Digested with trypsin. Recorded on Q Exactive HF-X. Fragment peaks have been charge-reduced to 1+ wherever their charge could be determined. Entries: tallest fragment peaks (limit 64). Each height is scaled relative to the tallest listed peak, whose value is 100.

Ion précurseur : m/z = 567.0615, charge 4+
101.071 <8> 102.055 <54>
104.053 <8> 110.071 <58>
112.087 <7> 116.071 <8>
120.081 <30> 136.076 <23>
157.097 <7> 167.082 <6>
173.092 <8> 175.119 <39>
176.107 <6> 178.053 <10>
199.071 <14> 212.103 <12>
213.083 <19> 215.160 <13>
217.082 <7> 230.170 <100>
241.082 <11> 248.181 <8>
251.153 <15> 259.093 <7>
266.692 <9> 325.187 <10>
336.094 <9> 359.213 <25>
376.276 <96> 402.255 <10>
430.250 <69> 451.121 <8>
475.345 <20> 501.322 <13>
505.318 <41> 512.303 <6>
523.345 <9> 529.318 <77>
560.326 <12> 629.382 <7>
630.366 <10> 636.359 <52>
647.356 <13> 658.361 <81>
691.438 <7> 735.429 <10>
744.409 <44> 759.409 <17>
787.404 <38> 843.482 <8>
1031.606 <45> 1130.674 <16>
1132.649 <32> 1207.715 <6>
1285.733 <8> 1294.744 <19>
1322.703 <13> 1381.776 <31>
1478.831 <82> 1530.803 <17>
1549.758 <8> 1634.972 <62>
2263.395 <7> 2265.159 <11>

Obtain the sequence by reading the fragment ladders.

Taking the precursor at m/z 567.0615 with its charge of 4+, we get a neutral mass of 2264.217 Da.

The y series is read from the C-terminus and starts from water plus a proton (19.018):
y1 376.276: +357.258 = K(+229.16)
y2 505.318: +129.042 = E
y3 636.359: +131.041 = M
y4 735.429: +99.070 = V
y6 1207.715: +472.286 = tentatively D + K(+229.16), order unknown
y7 1294.744: +87.029 = S
y8 1381.776: +87.032 = S
y9 1478.831: +97.055 = P
How far from the last y ion to MH+? 786.39 = a stretch that the mass alone does not identify

The b ladder begins at 1.007 (a proton) and is read from the N-terminus:
b1 359.213: +358.206 = E with the terminal +229.16
b2 430.250: +71.037 = A
b3 529.318: +99.068 = V
b4 658.361: +129.043 = E
b5 787.404: +129.043 = E
b 1530.803: +743.399 = a stretch that the mass alone does not identify

Combined: [+229.1629]-EAVEEPSS[472.286 Da]VMEK[+229.1629]. These steps give only the mass of each gap.

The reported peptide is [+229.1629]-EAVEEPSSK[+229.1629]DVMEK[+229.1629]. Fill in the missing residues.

Gap 472.286 -> K[+229.1629]D (472.285)
The whole peptide comes to 2264.218 Da, against 2264.217 measured.

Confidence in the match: 99%
Peaks accounted for:
m/z 230.170: whole tag
m/z 376.276: y1
m/z 1478.831: y9
m/z 658.361: b4
m/z 529.318: b3
m/z 430.250: b2
m/z 102.055: E immonium
m/z 636.359: y3
m/z 744.409: internal PSSK[+229.1629]D
m/z 505.318: y2
m/z 787.404: b5
m/z 1381.776: y8
m/z 359.213: b1
m/z 1294.744: y7
m/z 1530.803: b10
m/z 759.409: a5
m/z 501.322: a3
m/z 647.356: internal SSK[+229.1629]D
m/z 560.326: internal SK[+229.1629]D
m/z 241.082: internal EE-H2O
m/z 735.429: y4
m/z 402.255: a2
m/z 630.366: a4
m/z 104.053: M immonium
m/z 843.482: internal PSSK[+229.1629]DV
m/z 629.382: internal PSSK[+229.1629]
m/z 259.093: internal EE
m/z 1207.715: y6